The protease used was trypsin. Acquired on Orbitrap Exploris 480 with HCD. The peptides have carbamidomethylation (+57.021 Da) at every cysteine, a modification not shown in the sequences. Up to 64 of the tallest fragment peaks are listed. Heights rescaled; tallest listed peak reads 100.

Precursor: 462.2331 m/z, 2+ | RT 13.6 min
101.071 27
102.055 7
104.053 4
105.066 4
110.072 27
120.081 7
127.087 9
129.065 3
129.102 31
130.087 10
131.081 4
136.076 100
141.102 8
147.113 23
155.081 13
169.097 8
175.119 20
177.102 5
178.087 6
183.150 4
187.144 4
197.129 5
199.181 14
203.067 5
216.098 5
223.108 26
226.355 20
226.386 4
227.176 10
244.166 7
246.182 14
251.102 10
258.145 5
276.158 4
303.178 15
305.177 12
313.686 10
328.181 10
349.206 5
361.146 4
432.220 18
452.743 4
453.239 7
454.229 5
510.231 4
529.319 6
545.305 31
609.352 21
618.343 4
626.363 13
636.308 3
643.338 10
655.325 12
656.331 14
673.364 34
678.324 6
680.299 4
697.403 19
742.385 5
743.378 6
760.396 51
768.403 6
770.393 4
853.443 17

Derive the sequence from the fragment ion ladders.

The neutral mass calculated from the precursor m/z 462.2331 and charge 2+ is 922.452 Da.

y series, read from the C-terminus, beginning at water plus a proton (19.018):
y1 175.119: +156.101 = R
y2 303.178: +128.059 = Q
y3 432.220: +129.042 = E
y4 545.305: +113.085 = L/I
y5 673.364: +128.059 = Q
y6 760.396: +87.032 = S
From the last y ion up to MH+: 163.06 = Y

Matched peptide: YSQLEQR. Calculated mass: 922.451 Da. The ladders do not distinguish L from I.

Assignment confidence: 99%
Ions assigned: 136.076: Y immonium, 760.396: y6, 673.364: y5, 545.305: y4, 101.071: Q immonium, 223.108: a2, 175.119: y1, 432.220: y3, 303.178: y2, 656.331: y5-NH3, 328.181: y5-H2O++, 251.102: b2, 102.055: E immonium, 216.098: internal SQ, 742.385: y6-H2O